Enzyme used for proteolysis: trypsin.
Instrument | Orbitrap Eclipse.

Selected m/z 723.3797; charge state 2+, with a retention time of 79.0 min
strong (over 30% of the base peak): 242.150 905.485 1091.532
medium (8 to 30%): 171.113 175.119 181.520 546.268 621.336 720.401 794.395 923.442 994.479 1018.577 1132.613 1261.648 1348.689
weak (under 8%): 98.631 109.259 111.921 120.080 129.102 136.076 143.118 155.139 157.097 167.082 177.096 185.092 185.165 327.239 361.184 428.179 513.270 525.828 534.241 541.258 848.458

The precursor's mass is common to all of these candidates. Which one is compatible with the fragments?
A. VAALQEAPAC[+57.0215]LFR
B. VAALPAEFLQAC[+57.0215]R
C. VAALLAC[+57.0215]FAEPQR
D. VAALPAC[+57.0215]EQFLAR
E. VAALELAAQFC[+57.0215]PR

B, sequence VAALPAEFLQAC[+57.0215]R. Ion types: b and y; matched: 5 for A, 9 for B, 5 for C, 7 for D and 5 for E.

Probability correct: 99%
What each peak is: 120.080 = Imm-F, 143.118 = a(2), 171.113 = b(2), 175.119 = y(1), 242.150 = b(3), 534.241 = y(4), 546.268 = y(9)++, 794.395 = y(6), 923.442 = y(7), 994.479 = y(8), 1091.532 = y(9)